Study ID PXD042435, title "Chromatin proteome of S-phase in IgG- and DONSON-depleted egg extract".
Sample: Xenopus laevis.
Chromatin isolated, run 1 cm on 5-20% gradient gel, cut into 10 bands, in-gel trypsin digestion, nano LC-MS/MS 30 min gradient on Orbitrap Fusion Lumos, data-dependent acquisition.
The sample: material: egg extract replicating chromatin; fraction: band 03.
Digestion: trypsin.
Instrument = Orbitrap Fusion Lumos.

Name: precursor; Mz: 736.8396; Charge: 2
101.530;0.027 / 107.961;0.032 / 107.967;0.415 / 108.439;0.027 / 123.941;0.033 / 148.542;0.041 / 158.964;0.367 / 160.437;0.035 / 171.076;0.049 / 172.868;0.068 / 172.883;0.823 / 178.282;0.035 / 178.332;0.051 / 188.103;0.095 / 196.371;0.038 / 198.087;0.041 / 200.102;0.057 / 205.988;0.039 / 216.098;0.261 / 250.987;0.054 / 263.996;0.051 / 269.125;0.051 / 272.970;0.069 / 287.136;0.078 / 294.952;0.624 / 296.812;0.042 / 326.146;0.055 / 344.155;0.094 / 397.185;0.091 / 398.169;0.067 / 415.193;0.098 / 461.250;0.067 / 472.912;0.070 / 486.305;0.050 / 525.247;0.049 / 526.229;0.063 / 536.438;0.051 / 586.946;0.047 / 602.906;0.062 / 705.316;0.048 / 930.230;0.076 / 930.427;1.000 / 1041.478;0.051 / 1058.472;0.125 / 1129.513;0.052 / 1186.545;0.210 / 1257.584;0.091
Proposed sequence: NTAGAQPQEDTAGGR [99%]
Chemical formula: C57H93N21O25; Monoisotopic mass: 1471.6651 Da; Residues whose order the peaks leave open: N1-T2, P7-Q8, E9-D10, T11-R15
Assignments: 930.427 y(9)+, 216.098 b(2)+, 1186.545 y(12)+, 1058.472 y(10)+, 415.193 b(5)+, 188.103 a(2)+, 344.155 b(4)+, 1257.584 y(13)+, 397.185 b(5)-H2O+, 287.136 b(3)+, 398.169 b(5)-NH3+, 461.250 y(5)+, 526.229 b(6)-NH3+, 200.102 internal AQ, 326.146 b(4)-H2O+, 1129.513 y(11)+, 269.125 b(3)-H2O+, 525.247 b(6)-H2O+, 705.316 y(7)+, 198.087 b(2)-H2O+